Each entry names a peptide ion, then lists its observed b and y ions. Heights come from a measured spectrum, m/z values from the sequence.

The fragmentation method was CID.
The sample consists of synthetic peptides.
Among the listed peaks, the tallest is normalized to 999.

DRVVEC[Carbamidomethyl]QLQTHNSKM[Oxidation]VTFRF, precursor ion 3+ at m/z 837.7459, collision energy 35
	272.135; 59 "b2"
	300.161; 4 "b5^2+"
	322.187; 63 "y2"
	335.190; 10 "y5^2+"
	371.204; 44 "b3"
	380.176; 54 "b6^2+"
	444.206; 50 "b7^2+"
	469.256; 105 "y3"
	470.272; 203 "b4"
	472.755; 15 "y7^2+"
	500.748; 77 "b8^2+"
	516.271; 27 "y8^2+"
	564.777; 44 "b9^2+"
	570.303; 415 "y4"
	573.292; 132 "y9^2+"
	599.315; 425 "b5"
	615.301; 124 "b10^2+"
	641.822; 323 "y10^2+"
	669.372; 432 "y5"
	683.830; 363 "b11^2+"
	692.346; 230 "y11^2+"
	740.852; 999 "b12^2+"
	756.375; 197 "y12^2+"
	759.345; 159 "b6"
	784.368; 450 "b13^2+"
	812.917; 194 "y13^2+"
	848.415; 320 "b14^2+"
	876.946; 55 "y14^2+"
	887.404; 441 "b7"
	921.933; 61 "b15^2+"
	944.502; 217 "y7"
	956.961; 420 "y15^2+"
	971.467; 247 "b16^2+"
	1000.488; 433 "b8"
	1021.483; 75 "y16^2+"
	1021.991; 169 "b17^2+"
	1031.534; 466 "y8"
	1071.017; 189 "y17^2+"
	1095.525; 100 "b18^2+"
	1120.551; 206 "y18^2+"
	1128.547; 599 "b9"
	1145.577; 499 "y9"
	1173.576; 36 "b19^2+"
	1198.602; 10 "y19^2+"
	1229.594; 401 "b10"
	1282.636; 145 "y10"
	1366.653; 136 "b11"
	1383.684; 106 "y11"
	1480.696; 16 "b12"
	1511.742; 35 "y12"
	1567.728; 5 "b13"
	1624.826; 8 "y13"
	1695.823; 4 "b14"
	1842.859; 1 "b15"

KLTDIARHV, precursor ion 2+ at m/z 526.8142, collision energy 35
	242.186; 95 "b2"
	255.145; 159 "y2"
	286.176; 999 "b5^2+"
	298.187; 33 "y5^2+"
	343.234; 149 "b3"
	355.701; 34 "y6^2+"
	399.745; 48 "b7^2+"
	406.225; 91 "y7^2+"
	411.246; 105 "y3"
	458.261; 341 "b4"
	462.767; 345 "y8^2+"
	468.275; 807 "b8^2+"
	482.283; 275 "y4"
	571.345; 34 "b5"
	595.367; 273 "y5"
	642.382; 49 "b6"
	710.394; 155 "y6"
	798.483; 59 "b7"
	811.442; 362 "y7"
	924.526; 232 "y8"

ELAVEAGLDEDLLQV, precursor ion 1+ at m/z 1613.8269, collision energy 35
	472.313; 12 "y4"
	613.319; 23 "b6"
	670.341; 23 "b7"
	783.425; 111 "b8"
	831.409; 12 "y7"
	898.452; 130 "b9"
	1001.515; 73 "y9"
	1027.494; 175 "b10"
	1072.552; 83 "y10"
	1142.521; 242 "b11"
	1201.595; 66 "y11"
	1255.605; 751 "b12"
	1300.663; 123 "y12"
	1368.689; 886 "b13"
	1371.700; 77 "y13"
	1496.748; 999 "b14"

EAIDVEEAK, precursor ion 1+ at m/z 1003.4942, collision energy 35
	347.193; 121 "y3"
	429.198; 129 "b4"
	476.235; 392 "y4"
	528.266; 106 "b5"
	575.304; 999 "y5"
	657.309; 142 "b6"
	690.330; 436 "y6"
	786.352; 304 "b7"
	803.415; 192 "y7"
	857.389; 255 "b8"
	874.452; 182 "y8"

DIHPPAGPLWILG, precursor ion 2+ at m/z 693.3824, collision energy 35
	229.118; 2 "b2"
	302.207; 28 "y3"
	316.164; 1 "b6^2+"
	344.674; 1 "b7^2+"
	366.177; 8 "b3"
	393.201; 1 "b8^2+"
	463.230; 1 "b4"
	488.287; 21 "y4"
	542.782; 188 "b10^2+"
	560.283; 2 "b5"
	579.327; 8 "y11^2+"
	599.324; 879 "b11^2+"
	601.371; 3 "y5"
	631.320; 26 "b6"
	635.869; 5 "y12^2+"
	655.866; 999 "b12^2+"
	688.341; 1 "b7"
	698.424; 1 "y6"
	755.445; 22 "y7"
	785.394; 2 "b8"
	826.482; 1 "y8"
	898.478; 51 "b9"
	923.535; 1 "y9"
	1020.588; 15 "y10"
	1084.557; 139 "b10"
	1157.647; 6 "y11"
	1197.641; 160 "b11"
	1310.726; 1 "b12"

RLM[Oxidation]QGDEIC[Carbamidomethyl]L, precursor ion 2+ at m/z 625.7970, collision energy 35
	270.192; 7 "b2"
	292.133; 333 "y2"
	359.171; 3 "b6^2+"
	405.217; 53 "y3"
	417.228; 38 "b3"
	423.692; 8 "b7^2+"
	480.234; 98 "b8^2+"
	534.259; 24 "y4"
	545.286; 22 "b4"
	560.250; 999 "b9^2+"
	602.308; 21 "b5"
	649.286; 2 "y5"
	706.308; 13 "y6"
	717.335; 43 "b6"
	834.366; 33 "y7"
	846.377; 109 "b7"
	959.461; 640 "b8"
	981.402; 12 "y8"
	1119.492; 21 "b9"

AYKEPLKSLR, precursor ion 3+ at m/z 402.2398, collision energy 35
	175.119; 288 "y1"
	182.105; 6 "b3^2+"
	188.121; 8 "y3^2+"
	235.108; 67 "b2"
	252.169; 34 "y4^2+"
	288.203; 68 "y2"
	295.153; 22 "b5^2+"
	308.711; 31 "y5^2+"
	351.695; 54 "b6^2+"
	357.237; 500 "y6^2+"
	363.203; 98 "b3"
	375.235; 301 "y3"
	421.758; 85 "y7^2+"
	459.258; 95 "b8^2+"
	485.806; 999 "y8^2+"
	492.245; 137 "b4"
	503.330; 191 "y4"
	515.800; 109 "b9^2+"
	567.338; 326 "y9^2+"
	589.298; 30 "b5"
	616.414; 14 "y5"
	702.382; 48 "b6"
	713.467; 109 "y6"
	830.477; 2 "b7"
	842.509; 38 "y7"
	970.604; 1 "y8"

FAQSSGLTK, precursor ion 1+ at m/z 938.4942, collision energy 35
	347.171; 133 "b3"
	361.245; 135 "y3"
	418.266; 540 "y4"
	434.203; 88 "b4"
	505.298; 576 "y5"
	521.235; 119 "b5"
	578.257; 126 "b6"
	592.330; 999 "y6"
	691.341; 399 "b7"
	720.389; 409 "y7"
	791.426; 178 "y8"
	792.389; 462 "b8"

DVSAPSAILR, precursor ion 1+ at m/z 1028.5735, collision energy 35
	288.203; 2 "y2"
	401.287; 3 "y3"
	470.225; 7 "b5"
	472.324; 10 "y4"
	557.257; 3 "b6"
	559.356; 3 "y5"
	628.294; 12 "b7"
	656.409; 48 "y6"
	727.446; 41 "y7"
	741.378; 16 "b8"
	814.478; 32 "y8"
	854.462; 3 "b9"
	913.547; 999 "y9"

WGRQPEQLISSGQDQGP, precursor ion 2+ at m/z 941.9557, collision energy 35
	301.151; 19 "y3"
	400.209; 54 "b3"
	416.178; 30 "y4"
	498.257; 18 "b8^2+"
	528.268; 67 "b4"
	544.236; 20 "y5"
	598.315; 12 "b10^2+"
	601.258; 36 "y6"
	625.320; 30 "b5"
	670.341; 43 "b12^2+"
	688.290; 78 "y7"
	734.371; 27 "b13^2+"
	754.363; 121 "b6"
	775.322; 777 "y8"
	791.884; 86 "b14^2+"
	820.405; 49 "y15^2+"
	848.916; 12 "y16^2+"
	855.913; 249 "b15^2+"
	882.422; 193 "b7"
	884.424; 235 "b16^2+"
	888.406; 187 "y9"
	995.506; 195 "b8"
	1001.490; 60 "y10"
	1108.590; 999 "b9"
	1129.548; 44 "y11"
	1195.622; 152 "b10"
	1258.591; 9 "y12"
	1282.654; 96 "b11"
	1339.675; 40 "b12"
	1355.644; 102 "y13"
	1467.734; 76 "b13"
	1483.702; 12 "y14"
	1582.761; 82 "b14"
	1639.803; 6 "y15"
	1696.825; 3 "y16"
	1710.819; 2 "b15"
	1767.841; 2 "b16"